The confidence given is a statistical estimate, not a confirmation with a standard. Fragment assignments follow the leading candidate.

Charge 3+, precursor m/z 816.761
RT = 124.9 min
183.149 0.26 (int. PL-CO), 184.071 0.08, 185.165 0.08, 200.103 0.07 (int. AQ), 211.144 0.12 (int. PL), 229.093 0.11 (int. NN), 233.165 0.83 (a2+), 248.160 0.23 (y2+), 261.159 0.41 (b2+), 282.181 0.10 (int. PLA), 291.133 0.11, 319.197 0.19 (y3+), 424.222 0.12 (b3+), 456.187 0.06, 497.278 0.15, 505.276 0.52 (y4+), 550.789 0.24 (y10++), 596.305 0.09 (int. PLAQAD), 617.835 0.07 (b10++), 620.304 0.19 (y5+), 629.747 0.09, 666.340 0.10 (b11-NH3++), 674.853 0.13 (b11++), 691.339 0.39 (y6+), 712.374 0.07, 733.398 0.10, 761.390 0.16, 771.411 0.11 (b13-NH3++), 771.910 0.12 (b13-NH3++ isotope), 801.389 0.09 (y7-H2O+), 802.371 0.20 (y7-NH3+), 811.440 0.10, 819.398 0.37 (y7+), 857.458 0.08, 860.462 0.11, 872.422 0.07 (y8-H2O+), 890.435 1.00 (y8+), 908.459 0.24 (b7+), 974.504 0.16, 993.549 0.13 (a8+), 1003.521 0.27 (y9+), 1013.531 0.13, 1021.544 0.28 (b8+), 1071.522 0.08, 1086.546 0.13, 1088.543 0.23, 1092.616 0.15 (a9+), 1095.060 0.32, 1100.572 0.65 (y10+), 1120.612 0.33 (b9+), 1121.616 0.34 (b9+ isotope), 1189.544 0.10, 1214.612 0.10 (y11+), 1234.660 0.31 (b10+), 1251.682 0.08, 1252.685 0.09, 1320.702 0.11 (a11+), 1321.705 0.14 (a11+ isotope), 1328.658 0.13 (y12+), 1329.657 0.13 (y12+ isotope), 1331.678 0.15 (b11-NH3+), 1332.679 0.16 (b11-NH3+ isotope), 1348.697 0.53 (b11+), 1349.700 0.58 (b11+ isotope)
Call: FLYVDRNLVNNPLAQADWATK - 99%
Mods: none
Chemical formula: C112H170N30O32
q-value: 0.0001
Species: Sparus aurata
Measured neutral mass: 2447.261 Da
Order taken from the database: F1-L2, V4-N7, T20-K21

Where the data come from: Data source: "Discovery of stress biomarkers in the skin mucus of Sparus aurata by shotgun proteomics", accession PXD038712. The sample analysed here came from Sparus aurata. Sample details: material: skin mucus; treatment: hypoxia. Digestion protease: trypsin. Analysis was carried out on Q Exactive.